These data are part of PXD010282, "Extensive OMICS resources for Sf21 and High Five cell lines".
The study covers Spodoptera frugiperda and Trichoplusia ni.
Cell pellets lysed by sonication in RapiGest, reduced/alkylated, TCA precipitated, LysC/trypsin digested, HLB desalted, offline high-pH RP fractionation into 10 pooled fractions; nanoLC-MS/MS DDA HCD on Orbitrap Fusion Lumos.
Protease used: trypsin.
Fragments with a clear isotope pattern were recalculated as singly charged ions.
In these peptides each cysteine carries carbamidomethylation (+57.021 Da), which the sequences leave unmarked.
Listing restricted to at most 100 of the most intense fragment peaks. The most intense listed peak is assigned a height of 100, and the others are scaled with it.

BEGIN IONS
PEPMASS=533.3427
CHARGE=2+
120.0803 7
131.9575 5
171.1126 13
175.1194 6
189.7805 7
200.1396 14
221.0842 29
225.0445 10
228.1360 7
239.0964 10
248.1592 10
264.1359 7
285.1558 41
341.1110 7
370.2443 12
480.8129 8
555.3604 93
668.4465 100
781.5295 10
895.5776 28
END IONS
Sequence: VANILGPLLR (near certain, 99%)
Mods: none
Precursor error: +0.2 ppm
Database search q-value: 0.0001
From protein: RRP12-like protein (LOC113502798, A0A7E5WHR7)
Order not shown by the fragments: V1-A2, G6-L9
Identified fragments:
mz,ion
171.1126,b2
175.1194,y1
200.1396,internal-NI-CO
228.1360,internal-NI
285.1558,b3
555.3604,y5
668.4465,y6
781.5295,y7
895.5776,y8